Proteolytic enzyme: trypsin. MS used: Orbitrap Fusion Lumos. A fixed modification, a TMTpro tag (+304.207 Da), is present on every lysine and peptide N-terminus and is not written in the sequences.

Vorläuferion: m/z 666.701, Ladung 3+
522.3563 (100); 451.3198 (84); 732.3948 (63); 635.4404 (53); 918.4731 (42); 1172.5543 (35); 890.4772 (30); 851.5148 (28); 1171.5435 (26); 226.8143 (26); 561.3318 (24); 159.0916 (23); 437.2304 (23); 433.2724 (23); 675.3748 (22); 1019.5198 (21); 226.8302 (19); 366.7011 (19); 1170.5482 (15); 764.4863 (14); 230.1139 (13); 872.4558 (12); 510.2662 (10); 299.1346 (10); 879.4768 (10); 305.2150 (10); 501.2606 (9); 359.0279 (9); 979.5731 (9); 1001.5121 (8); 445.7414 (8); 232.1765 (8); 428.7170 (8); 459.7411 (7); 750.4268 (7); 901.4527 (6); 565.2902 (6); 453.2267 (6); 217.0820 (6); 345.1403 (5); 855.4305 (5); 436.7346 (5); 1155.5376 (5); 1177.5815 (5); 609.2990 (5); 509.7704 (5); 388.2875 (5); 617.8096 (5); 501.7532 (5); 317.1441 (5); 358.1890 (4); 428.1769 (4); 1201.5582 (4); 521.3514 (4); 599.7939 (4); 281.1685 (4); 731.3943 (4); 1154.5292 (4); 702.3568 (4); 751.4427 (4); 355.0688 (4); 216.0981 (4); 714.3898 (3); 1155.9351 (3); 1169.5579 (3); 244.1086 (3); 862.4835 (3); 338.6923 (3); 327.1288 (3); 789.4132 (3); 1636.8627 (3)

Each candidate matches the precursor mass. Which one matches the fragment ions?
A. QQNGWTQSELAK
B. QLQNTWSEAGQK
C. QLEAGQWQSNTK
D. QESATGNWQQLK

A = QQNGWTQSELAK. The b and y ion matches total 12 for A, 2 for B, 2 for C and 3 for D.

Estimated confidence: very high
Explained peaks: 159.0916 (Imm-W); 216.0981 (internal QS); 217.0820 (internal SE); 230.1139 (internal TQ); 244.1086 (internal GW); 299.1346 (internal TQS-H2O); 305.2150 (intact tag); 317.1441 (internal TQS); 327.1288 (internal QSE-H2O); 345.1403 (internal QSE); 433.2724 (b(1)+); 451.3198 (y(1)+); 522.3563 (y(2)+); 561.3318 (b(2)+); 635.4404 (y(3)+); 675.3748 (b(3)+); 714.3898 (b(4)-H2O+); 732.3948 (b(4)+); 764.4863 (y(4)+); 851.5148 (y(5)+); 890.4772 (a(5)+); 901.4527 (b(5)-NH3+); 918.4731 (b(5)+); 979.5731 (y(6)+); 1001.5121 (b(6)-H2O+); 1019.5198 (b(6)+)